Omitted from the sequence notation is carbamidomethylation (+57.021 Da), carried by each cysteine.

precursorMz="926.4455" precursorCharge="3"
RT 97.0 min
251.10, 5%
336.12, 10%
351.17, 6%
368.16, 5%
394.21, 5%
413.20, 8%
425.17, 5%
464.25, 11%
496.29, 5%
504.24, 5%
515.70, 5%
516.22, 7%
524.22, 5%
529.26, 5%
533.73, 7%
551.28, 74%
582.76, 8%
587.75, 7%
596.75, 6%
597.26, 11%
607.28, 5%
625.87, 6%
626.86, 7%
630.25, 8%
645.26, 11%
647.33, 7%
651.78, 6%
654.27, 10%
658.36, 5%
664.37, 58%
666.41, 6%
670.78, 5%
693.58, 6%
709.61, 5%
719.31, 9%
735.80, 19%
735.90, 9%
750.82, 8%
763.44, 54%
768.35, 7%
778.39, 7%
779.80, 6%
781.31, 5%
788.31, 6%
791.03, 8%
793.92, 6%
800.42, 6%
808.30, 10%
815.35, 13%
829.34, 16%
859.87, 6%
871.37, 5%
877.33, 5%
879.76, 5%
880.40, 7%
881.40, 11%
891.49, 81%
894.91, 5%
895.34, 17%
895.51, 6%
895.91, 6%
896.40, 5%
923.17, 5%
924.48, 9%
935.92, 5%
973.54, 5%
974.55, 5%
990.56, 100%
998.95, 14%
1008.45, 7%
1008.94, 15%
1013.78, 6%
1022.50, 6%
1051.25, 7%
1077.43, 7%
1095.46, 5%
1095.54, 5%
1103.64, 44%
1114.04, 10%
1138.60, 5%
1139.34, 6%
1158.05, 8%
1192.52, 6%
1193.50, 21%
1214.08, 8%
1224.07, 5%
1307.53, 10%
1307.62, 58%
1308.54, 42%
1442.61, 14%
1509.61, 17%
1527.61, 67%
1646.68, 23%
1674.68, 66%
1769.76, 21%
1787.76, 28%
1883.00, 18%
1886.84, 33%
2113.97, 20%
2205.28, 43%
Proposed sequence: FEHACYSPTVDYGFIVQVISMSVK
Confidence: 0.99
Modified residues: only the fixed ones | Calculated mass: 2776.3241 Da | Explained intensity: 60% | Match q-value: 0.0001 | Observed mass: 2776.315 Da | Order taken from the database: F1-Y6, P8-V10, M21-K24
Fragment matches:
| m/z | ion |
|---|---|
| 464.25 | y4+ |
| 551.28 | y5+ |
| 664.37 | y6+ |
| 763.44 | y7+ |
| 891.49 | y8+ |
| 990.56 | y9+ |
| 1103.64 | y10+ |
| 735.90 | y13++ |
| 1883.00 | y17+ |
| 808.30 | b6+ |
| 895.34 | b7+ |
| 1192.52 | b10+ |
| 596.75 | b10++ |
| 1307.53 | b11+ |
| 654.27 | b11++ |
| 735.80 | b12++ |
| 1527.61 | b13+ |
| 1674.68 | b14+ |
| 1787.76 | b15+ |
| 1886.84 | b16+ |
| 2113.97 | b18+ |
| 1114.04 | b19++ |
| 647.33 | y6-NH3+ |
| 973.54 | y9-NH3+ |
| 877.33 | b7-H2O+ |
| 587.75 | b10-H2O++ |
| 645.26 | b11-H2O++ |
| 1509.61 | b13-H2O+ |
| 1769.76 | b15-H2O+ |
| 998.95 | b17-H2O++ |
| 1646.68 | a14+ |
| 336.12 | DYG internal |
| 368.16 | YGF internal |
| 413.20 | PTVD internal |

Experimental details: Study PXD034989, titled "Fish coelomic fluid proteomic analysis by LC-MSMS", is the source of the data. Enzymatic digestion was performed using trypsin. Spectra were acquired on timsTOF Pro.